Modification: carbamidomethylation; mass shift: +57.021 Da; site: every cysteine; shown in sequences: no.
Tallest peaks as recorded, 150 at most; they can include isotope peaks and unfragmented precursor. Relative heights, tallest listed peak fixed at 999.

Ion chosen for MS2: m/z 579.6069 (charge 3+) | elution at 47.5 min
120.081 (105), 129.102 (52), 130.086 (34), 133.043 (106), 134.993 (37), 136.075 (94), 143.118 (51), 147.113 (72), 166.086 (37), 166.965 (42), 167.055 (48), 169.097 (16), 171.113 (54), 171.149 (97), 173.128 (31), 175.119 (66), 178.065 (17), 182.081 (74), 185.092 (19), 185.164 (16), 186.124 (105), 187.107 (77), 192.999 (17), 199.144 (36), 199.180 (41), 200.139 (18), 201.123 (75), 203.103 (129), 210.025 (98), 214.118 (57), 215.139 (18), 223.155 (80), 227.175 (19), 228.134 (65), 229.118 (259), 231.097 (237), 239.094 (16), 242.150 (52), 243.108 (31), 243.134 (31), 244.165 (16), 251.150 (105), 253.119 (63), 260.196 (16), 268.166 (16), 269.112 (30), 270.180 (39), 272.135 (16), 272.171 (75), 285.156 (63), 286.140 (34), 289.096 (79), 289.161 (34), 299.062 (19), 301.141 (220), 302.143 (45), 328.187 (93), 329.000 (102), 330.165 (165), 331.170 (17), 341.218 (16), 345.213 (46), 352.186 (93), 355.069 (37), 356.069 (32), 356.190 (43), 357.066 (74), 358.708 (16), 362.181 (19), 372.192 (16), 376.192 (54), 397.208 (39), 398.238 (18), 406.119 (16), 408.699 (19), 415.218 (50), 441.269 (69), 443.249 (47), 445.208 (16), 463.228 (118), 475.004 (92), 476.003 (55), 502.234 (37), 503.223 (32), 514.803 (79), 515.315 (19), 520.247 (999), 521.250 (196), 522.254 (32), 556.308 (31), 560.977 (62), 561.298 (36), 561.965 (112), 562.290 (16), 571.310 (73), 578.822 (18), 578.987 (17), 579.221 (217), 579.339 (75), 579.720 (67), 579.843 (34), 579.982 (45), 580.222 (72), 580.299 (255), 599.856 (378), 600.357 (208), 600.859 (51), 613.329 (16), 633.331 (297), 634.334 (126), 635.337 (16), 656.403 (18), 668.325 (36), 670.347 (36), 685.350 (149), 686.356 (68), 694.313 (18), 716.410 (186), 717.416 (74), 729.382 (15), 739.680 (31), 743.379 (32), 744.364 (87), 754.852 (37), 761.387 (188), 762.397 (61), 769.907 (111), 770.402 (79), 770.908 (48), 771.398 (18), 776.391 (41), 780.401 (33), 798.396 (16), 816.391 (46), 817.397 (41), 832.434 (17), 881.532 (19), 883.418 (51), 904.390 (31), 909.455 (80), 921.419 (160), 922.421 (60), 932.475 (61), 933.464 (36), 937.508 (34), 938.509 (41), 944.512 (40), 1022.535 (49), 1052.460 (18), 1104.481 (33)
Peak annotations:
* 175.119 = y1 +R
* 289.161 = y2 +N
* 376.192 = y3 +S
* 463.228 = y4 +S
* 520.247 = y5 +G
* 633.331 = y6 +I
* 761.387 = y7 +Q
* 921.419 = y8 +C
* 1052.460 = y9 +M
* 231.097 = b2 +TE
* 330.165 = b3 +V
* 443.249 = b4 +L
* 571.310 = b5 +Q
* 685.350 = b6 +N
* 816.391 = b7 +M
* 1104.481 = b9 +CQ
* 272.135 = y2-NH3
* 502.234 = y5-H2O
* 503.223 = y5-NH3
* 743.379 = y7-H2O
* 744.364 = y7-NH3
* 372.192 = y7-H2O++
* 904.390 = y8-NH3
* 668.325 = b6-NH3
* 203.103 = a2
* 341.218 = internal VLQ
* 356.190 = internal LQN
* 406.119 = internal NMC
* 133.043 = imm. C(cam)
* 331.170 = b3 13C
* 521.250 = y5 13C
* 522.254 = y5 13C2
* 634.334 = y6 13C
* 635.337 = y6 13C2
* 686.356 = b6 13C
* 762.397 = y7 13C
* 817.397 = b7 13C
* 922.421 = y8 13C
Possible peptides: {"TEVLQNMCQIGSSNR": "almost certain"}
Formula: C68H117N23O26S2
Precursor error: +0.4 ppm
Explained intensity: 37%
Bond coverage: 13 of 14
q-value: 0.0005
From protein: Fibrillin-1 (FBN1, P35555)
Residues: 2341-2355
Organism: Homo sapiens
Specificity: one end was not made by the enzyme

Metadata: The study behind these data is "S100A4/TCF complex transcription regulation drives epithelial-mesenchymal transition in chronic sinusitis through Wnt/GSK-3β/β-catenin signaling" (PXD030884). The sample analysed here came from Homo sapiens. Conditions of this sample: material: nasal mucosa tissue; clinical group: chronic rhinosinusitis. Peptides were generated by digestion with trypsin. Acquired on Q Exactive HF with HCD.